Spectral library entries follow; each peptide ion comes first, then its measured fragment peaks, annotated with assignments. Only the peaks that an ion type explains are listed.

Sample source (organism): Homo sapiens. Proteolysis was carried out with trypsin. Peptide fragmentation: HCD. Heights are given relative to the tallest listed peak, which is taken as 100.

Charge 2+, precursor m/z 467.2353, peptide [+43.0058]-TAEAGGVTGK
102.055 12 Imm-E
117.066 10 a1
129.102 10 y1-H2O
130.086 6 y1-NH3
145.061 35 b1
147.113 10 y1
173.092 62 AE-CO internal
183.076 4 AE-H2O internal
186.124 4 y2-H2O
198.087 70 b2-H2O
201.087 29 AE internal
204.134 23 y2
216.098 16 b2
272.124 6 AEA internal
287.172 3 y3-H2O
305.182 42 y3
317.146 6 a3
345.140 30 b3
386.203 6 y9-H2O++
404.250 5 y4
416.178 7 b4
458.230 4 precursor-H2O++
461.272 13 y5
518.293 81 y6
589.330 100 y7
700.362 16 y8-H2O
718.372 75 y8
771.398 3 y9-H2O
789.409 61 y9
Confidence: 99%

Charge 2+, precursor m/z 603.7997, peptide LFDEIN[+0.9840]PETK
120.081 49 Imm-F
129.103 3 y1-H2O
130.087 1 y1-NH3
147.113 3 y1
217.082 2 DE-CO internal
227.103 3 PE internal
230.151 3 y2-H2O
233.166 100 a2
235.108 2 FD-CO internal
245.077 10 DE internal
248.161 16 y2
261.161 34 b2
263.104 6 FD internal
328.151 3 PET internal
358.162 5 DEI internal
359.197 1 y3-H2O
376.188 18 b3
392.146 4 FDE internal
456.245 4 y4-H2O
473.190 2 DEIN[+0.9840] internal
474.258 71 y4
477.236 4 a4
487.219 3 b4-H2O
505.231 11 b4
571.273 2 y5-H2O
589.285 21 y5
618.316 2 b5
702.370 19 y6
733.343 2 b6
813.397 4 y7-H2O
831.414 16 y7
946.441 80 y8
1093.510 10 y9
Confidence: 99%

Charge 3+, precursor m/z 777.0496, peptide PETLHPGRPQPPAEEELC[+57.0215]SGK
110.072 11 Imm-H
129.103 7 y1-H2O
130.087 3 y1-NH3
133.043 3 Imm-C(cam)
147.113 6 y1
186.124 2 y2-H2O
199.108 10 a2
204.135 8 y2
227.103 16 b2
235.119 4 HP internal
251.151 2 LH internal
291.166 11 y3
310.140 6 b3-H2O
311.183 2 PGR internal
328.151 21 b3
352.198 5 TLH internal
413.240 4 a4
423.224 5 b4-H2O
441.235 9 b4
444.738 3 b8++
451.197 7 y4
536.295 3 PGRPQ internal
550.299 18 a5
557.294 4 b10++
560.286 3 b5-H2O
564.282 4 y5
578.294 25 b5
605.822 3 b11++
608.780 8 y11++
701.682 9 y19+++
744.696 5 y20+++
754.385 2 b14++
771.044 9 precursor-H2O+++
771.378 15 precursor-NH3+++
818.909 3 b15++
827.897 6 y15++
828.399 7 y15++ 13C
867.415 2 y16-H2O++
867.914 3 y16-NH3++
876.424 100 y16++
883.430 10 b16++
888.471 2 b8
935.952 5 y17-H2O++
939.971 6 b17++
944.954 30 y17++
1001.496 9 y18++
1019.990 2 b18++
1052.020 15 y19++
1113.586 4 b10
1116.539 4 y20++
1117.043 6 y20++ 13C
1119.494 3 y10
1216.553 7 y11
1441.661 2 y13
Confidence: 99%

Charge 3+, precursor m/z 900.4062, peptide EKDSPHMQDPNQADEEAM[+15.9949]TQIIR
175.119 60 y1
212.102 28 PN internal
235.118 12 PH internal
240.133 37 b2-H2O
288.203 41 y2
340.161 43 PNQ internal
355.160 20 b3-H2O
401.285 26 y3
455.187 17 QDPN internal
512.190 20 HMQD internal
526.224 18 PNQAD internal
529.342 25 y4
609.245 30 PHMQD internal
630.392 53 y5
666.320 12 a6
676.299 15 b6-H2O
694.308 16 b6
713.428 42 y6-CH4SO
777.420 23 y6
784.467 67 y7-CH4SO
825.350 19 b7
848.464 57 y7
913.509 34 y8-CH4SO
935.391 13 b8-H2O
953.398 17 b8
977.497 26 y8
1042.542 32 y9-CH4SO
1050.426 47 b9-H2O
1051.416 23 b9-NH3
1068.439 100 b9
1088.523 21 y9-H2O
1106.530 38 y9
1157.578 95 y10-CH4SO
1203.547 16 y10-H2O
1221.572 73 y10
1228.617 40 y11-CH4SO
1279.508 18 b11
1292.607 59 y11
Confidence: 99%

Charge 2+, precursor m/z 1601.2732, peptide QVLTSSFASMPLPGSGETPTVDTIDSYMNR
175.120 11 y1
200.142 10 a2
228.136 31 b2
289.164 18 y2
341.216 17 b3
420.205 33 y3
424.259 9 b4-H2O
425.242 20 b4-NH3
442.268 12 b4
511.290 7 b5-H2O
583.268 9 y4
598.325 10 b6-H2O
670.299 73 y5
745.393 9 b7-H2O
746.381 9 b7-NH3
763.401 9 b7
785.328 41 y6
816.425 23 b8-H2O
817.420 31 b8-NH3
834.436 28 b8
903.465 51 b9-H2O
921.479 36 b9
970.451 9 y18++
999.461 46 y8
1034.510 38 b10-H2O
1052.511 23 b10
1075.505 7 y20++
1114.491 41 y9
1262.652 10 b12
1411.666 72 y12
1512.691 21 y13
1513.686 28 y13 13C
1592.730 11 precursor-NH3++
1593.242 23 precursor-NH3++ 13C
1698.760 22 y15
1939.892 100 y18
2150.042 98 y20
Confidence: 99%

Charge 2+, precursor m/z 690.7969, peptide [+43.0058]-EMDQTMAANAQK
101.071 12 Imm-Q
102.055 24 Imm-E
104.053 20 Imm-M
129.102 6 y1-H2O
130.086 7 y1-NH3
145.061 30 a1
147.113 19 y1
173.056 100 b1
230.113 5 QT internal
233.095 7 TM internal
244.093 14 DQ internal
247.074 9 MD internal
257.160 5 y2-H2O
258.145 7 y2-NH3
275.171 10 y2
304.096 10 b2
327.130 4 DQT-H2O internal
345.140 5 DQT internal
346.208 12 y3
375.133 21 MDQ internal
419.123 11 b3
460.251 23 y4
472.735 8 y9-H2O++
476.181 6 MDQT internal
530.247 6 y10-H2O++
531.288 29 y5
602.326 47 y6
630.219 17 b5-H2O
648.229 14 b5
733.366 44 y7
761.258 5 b6-H2O
834.413 55 y8
945.445 11 y9-NH3
962.472 14 y9
1060.474 7 y10-NH3
1077.499 26 y10
1208.541 13 y11
Confidence: 99%